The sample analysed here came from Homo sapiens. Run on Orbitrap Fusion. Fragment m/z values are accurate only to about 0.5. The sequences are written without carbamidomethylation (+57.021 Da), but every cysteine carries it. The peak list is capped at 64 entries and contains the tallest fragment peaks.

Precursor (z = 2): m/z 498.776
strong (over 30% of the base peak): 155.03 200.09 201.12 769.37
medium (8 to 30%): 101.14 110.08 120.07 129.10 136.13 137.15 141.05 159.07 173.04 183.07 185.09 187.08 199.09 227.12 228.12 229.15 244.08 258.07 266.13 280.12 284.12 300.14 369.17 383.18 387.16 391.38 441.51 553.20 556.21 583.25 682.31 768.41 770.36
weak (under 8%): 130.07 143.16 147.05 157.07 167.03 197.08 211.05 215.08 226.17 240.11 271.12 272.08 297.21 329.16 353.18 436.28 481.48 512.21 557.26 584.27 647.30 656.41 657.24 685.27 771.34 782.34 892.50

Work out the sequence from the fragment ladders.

For precursor m/z 498.776 and charge 2+: neutral mass 995.537 Da.

y fragments, read from the C-terminus, starting with one water and one proton (19.018):
y? 155.03: +136.01 = a gap, not read here
y? 284.12: +129.09 = E
y? 383.18: +99.06 = V
y? 512.21: +129.03 = E
y? 583.25: +71.04 = A
y? 682.31: +99.06 = V
y? 769.37: +87.06 = S
From: last y ion; to: whole peptide (MH+); difference: 227.17 = maybe A + R, or K/Q + V, or L/I + N; order not shown

Reading, N- to C-terminus: [gap 227.17]SVAEVE[gap 136.01] (unresolved stretches are given as masses).

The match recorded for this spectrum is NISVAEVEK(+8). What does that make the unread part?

227.17 = NI (calculated 227.127)
136.01 = K(+8) (calculated 136.109)
The peptide's calculated mass is 995.538 Da.

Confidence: high, 99%
Fragment assignments: y1-H2O+ 137.15, y1+ 155.03, a2+ 200.09, b2-NH3+ 211.05, b2+ 228.12, y2-H2O+ 266.13, y2+ 284.12, b3-H2O+ 297.21, y3+ 383.18, y4+ 512.21, y5+ 583.25, y5+ 13C 584.27, y6+ 682.31, y7+ 769.37, y7+ 13C 770.36